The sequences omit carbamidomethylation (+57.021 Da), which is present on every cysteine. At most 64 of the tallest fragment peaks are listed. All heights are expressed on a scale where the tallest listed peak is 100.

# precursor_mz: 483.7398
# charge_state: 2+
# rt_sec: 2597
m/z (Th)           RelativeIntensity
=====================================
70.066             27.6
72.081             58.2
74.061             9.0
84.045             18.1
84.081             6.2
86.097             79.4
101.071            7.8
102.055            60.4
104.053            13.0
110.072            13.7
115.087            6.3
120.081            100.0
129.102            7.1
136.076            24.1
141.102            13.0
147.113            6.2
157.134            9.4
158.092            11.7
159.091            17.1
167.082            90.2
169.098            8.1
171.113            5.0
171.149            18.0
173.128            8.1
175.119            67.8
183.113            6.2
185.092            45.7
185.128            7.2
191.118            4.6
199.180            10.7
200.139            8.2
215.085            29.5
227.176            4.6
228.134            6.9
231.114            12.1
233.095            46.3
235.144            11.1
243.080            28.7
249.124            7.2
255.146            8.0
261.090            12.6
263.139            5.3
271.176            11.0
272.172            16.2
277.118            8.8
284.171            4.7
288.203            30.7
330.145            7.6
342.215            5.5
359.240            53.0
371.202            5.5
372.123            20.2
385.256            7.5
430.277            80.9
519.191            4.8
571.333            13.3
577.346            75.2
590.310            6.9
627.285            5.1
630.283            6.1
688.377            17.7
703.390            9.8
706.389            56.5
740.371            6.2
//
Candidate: EMEFAALR (99%)
Calculated mass: 965.4641 Da
Mass error: +1.0 ppm
Intensity explained: 59%
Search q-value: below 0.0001
From protein: Phosphomethylpyrimidine synthase (thiC, Q0RSJ3)
Position in protein: 175-182
Organism: Frankia alni
Residues the ladder does not order: E1-M2
Labelled peaks: 84.045 -> Imm-E-H2O, 86.097 -> Imm-L/I, 102.055 -> a1+, 104.053 -> Imm-M, 120.081 -> Imm-F, 157.134 -> AL-CO internal, 158.092 -> y1-NH3+, 175.119 -> y1+, 185.128 -> AL internal, 233.095 -> a2+, 243.080 -> b2-H2O+, 249.124 -> EF-CO internal, 261.090 -> b2+, 271.176 -> y2-NH3+, 277.118 -> EF internal, 288.203 -> y2+, 342.215 -> y3-NH3+, 359.240 -> y3+, 372.123 -> b3-H2O+, 430.277 -> y4+, 519.191 -> b4-H2O+, 577.346 -> y5+, 688.377 -> y6-H2O+, 706.389 -> y6+

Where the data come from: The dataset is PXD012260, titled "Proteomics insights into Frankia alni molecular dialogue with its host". The sample was prepared from Frankia alni ACN14a. Conditions of this sample: strain: ACN14a. The protein sample was treated with trypsin for digestion. Source instrument: Q Exactive.